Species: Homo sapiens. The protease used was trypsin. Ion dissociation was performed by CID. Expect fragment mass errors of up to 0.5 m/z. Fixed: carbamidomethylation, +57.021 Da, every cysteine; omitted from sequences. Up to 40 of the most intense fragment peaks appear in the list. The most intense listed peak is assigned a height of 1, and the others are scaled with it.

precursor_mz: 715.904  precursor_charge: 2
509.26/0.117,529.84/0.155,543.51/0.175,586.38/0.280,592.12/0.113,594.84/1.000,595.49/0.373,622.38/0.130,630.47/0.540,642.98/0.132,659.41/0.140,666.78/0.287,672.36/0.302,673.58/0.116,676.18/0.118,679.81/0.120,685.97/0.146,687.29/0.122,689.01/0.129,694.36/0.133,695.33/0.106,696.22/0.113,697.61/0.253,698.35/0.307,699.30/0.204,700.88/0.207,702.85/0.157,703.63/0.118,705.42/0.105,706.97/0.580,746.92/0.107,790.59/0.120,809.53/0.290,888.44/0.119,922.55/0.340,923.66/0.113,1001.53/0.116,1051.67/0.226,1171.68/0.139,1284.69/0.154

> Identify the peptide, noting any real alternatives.
IEHELHELGLLK 99%

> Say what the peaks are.
y5 543.51 | y6 672.36 | y7 809.53 | y8 922.55 | y9 1051.67 | y10++ 594.84 | y11++ 659.41 | b4 509.26 | b5 622.38 | b7 888.44 | b8 1001.53 | b9++ 529.84 | b10 1171.68 | b11 1284.69 | b11++ 642.98 | precursor-H2O++ 706.97 | y8 iso1 923.66